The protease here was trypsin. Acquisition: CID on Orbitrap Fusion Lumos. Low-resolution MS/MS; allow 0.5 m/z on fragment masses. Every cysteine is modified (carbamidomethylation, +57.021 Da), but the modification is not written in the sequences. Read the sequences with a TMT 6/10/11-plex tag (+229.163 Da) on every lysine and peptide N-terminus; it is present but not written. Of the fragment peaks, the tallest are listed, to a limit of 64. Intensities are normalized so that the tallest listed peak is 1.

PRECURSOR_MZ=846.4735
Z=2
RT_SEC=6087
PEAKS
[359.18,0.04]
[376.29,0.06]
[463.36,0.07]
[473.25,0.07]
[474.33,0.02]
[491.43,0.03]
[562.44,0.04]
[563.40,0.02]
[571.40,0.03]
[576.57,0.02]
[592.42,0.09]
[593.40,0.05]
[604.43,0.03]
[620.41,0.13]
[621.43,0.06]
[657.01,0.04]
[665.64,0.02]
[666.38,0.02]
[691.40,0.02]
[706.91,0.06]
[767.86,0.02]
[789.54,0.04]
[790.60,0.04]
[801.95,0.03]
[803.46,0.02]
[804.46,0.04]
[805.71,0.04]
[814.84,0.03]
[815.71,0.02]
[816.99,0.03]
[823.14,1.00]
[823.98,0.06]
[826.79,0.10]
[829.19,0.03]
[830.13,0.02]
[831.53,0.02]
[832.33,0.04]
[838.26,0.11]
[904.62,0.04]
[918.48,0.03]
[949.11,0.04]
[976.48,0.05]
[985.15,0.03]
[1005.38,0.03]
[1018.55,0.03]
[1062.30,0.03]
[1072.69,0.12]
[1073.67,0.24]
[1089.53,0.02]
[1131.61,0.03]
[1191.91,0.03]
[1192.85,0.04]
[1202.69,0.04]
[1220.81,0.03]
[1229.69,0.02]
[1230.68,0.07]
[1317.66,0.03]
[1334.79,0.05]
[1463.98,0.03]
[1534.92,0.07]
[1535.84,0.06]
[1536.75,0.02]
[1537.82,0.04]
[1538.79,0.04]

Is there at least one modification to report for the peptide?
Modifications to report: none.

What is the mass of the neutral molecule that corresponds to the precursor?
1690.932 Da = 2 × (m/z − 1.00728).

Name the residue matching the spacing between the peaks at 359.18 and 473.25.
The spacing comes out at 114.07. That corresponds to asparagine (N), residue mass 114.04.

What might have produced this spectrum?
1. ENFPGENIVSK | 0.99

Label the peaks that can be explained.
ion	m/z
b3	620.41
y8	1072.69
a3	592.42
y2	463.36
b2	473.25
b3 isotope	621.43
y1	376.29
y5	789.54
y9-NH3	1202.69
y3	562.44
b1	359.18
b2 isotope	474.33
b9	1229.69

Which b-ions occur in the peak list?
b1, b2, b3 and b9.

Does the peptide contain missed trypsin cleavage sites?
No missed sites.